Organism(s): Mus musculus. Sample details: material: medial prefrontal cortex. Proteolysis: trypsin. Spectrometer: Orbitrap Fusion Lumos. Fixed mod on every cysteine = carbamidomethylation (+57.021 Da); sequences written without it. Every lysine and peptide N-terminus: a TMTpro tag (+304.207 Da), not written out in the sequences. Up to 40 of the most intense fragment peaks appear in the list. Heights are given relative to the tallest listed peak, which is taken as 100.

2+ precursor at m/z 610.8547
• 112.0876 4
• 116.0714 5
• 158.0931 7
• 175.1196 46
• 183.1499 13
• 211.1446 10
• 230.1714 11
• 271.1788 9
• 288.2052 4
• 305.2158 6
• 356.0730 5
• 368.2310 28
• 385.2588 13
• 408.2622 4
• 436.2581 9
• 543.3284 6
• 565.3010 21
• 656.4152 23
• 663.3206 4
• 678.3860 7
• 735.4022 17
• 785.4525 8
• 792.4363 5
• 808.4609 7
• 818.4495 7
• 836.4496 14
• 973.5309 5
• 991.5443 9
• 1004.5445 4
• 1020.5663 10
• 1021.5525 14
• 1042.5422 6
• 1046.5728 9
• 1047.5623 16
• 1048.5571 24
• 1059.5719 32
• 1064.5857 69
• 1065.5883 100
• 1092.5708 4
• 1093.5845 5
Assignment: MELGTPLR - high
Modifications: only the fixed ones
Molecular formula: C47[13C]7H94N12[15N]2O15S
Calculated monoisotopic mass: 1219.6919 Da
Precursor error: +2.4 ppm
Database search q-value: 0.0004
Protein: Serine/arginine repetitive matrix protein 2 (Srrm2, Q8BTI8)
Taxon: Mus musculus
Precursor neutral mass: 1219.695 Da
Order taken from the database: none
What each peak is:
• 112.0876 4 Imm-R-NH3
• 116.0714 5 ?
• 158.0931 7 y_1-NH3
• 175.1196 46 y_1
• 183.1499 13 ?
• 211.1446 10 ?
• 230.1714 11 ?
• 271.1788 9 y_2-NH3
• 288.2052 4 y_2
• 305.2158 6 tag ion
• 356.0730 5 ?
• 368.2310 28 y_3-NH3
• 385.2588 13 y_3
• 408.2622 4 a_1
• 436.2581 9 b_1
• 543.3284 6 y_5
• 565.3010 21 b_2
• 656.4152 23 y_6
• 663.3206 4 ?
• 678.3860 7 b_3
• 735.4022 17 b_4
• 785.4525 8 y_7
• 792.4363 5 ?
• 808.4609 7 a_5
• 818.4495 7 b_5-H2O
• 836.4496 14 b_5
• 973.5309 5 ?
• 991.5443 9 ?
• 1004.5445 4 ?
• 1020.5663 10 ?
• 1021.5525 14 ?
• 1042.5422 6 ?
• 1046.5728 9 ?
• 1047.5623 16 ?
• 1048.5571 24 ?
• 1059.5719 32 ?
• 1064.5857 69 ?
• 1065.5883 100 ?
• 1092.5708 4 ?
• 1093.5845 5 ?